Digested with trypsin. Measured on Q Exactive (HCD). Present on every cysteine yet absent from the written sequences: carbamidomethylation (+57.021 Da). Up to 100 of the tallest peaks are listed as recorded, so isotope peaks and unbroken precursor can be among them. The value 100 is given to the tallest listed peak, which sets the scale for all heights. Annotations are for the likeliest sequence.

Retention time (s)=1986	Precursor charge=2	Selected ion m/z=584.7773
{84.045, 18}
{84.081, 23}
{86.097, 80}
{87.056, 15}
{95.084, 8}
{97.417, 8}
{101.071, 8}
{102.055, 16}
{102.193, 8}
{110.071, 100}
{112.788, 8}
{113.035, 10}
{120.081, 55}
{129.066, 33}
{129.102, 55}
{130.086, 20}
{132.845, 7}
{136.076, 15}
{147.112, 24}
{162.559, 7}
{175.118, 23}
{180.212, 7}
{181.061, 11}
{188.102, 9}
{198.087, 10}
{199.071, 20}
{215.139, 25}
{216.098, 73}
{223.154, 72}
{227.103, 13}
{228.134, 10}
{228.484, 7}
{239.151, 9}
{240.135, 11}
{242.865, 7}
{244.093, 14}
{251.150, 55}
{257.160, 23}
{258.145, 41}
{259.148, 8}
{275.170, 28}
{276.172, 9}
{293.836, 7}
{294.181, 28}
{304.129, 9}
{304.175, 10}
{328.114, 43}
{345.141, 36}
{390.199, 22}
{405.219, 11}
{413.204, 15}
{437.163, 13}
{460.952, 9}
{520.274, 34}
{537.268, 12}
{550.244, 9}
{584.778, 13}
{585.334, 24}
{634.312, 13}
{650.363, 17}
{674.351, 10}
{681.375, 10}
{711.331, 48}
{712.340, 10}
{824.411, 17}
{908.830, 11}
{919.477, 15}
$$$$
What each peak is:
m/z 84.05: immonium E-H2O
m/z 84.08: immonium K-NH3
m/z 86.10: immonium L/I
m/z 87.06: immonium N
m/z 101.07: immonium Q
m/z 102.06: immonium E
m/z 120.08: immonium F
m/z 129.10: y1-H2O
m/z 130.09: y1-NH3
m/z 147.11: y1
m/z 188.10: a2
m/z 198.09: b2-H2O
m/z 199.07: b2-NH3
m/z 216.10: b2
m/z 257.16: y2-H2O
m/z 258.15: y2-NH3
m/z 259.15: y2-NH3 isotope
m/z 275.17: y2
m/z 276.17: y2 isotope
m/z 328.11: b3-NH3
m/z 345.14: b3
m/z 390.20: y3
m/z 437.16: internal SSFD
m/z 537.27: y4
m/z 584.78: precursor++
m/z 711.33: y6
m/z 712.34: y6 isotope
m/z 824.41: y7
Putative peptide: TNELSSFDQK (confidence 0.99)
PTMs: none; Molecular formula: C49H77N13O20; Theoretical neutral mass: 1167.5408 Da; Error: -0.6 ppm; Bond coverage: 7 of 9; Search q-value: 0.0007; Order taken from the database: T1-N2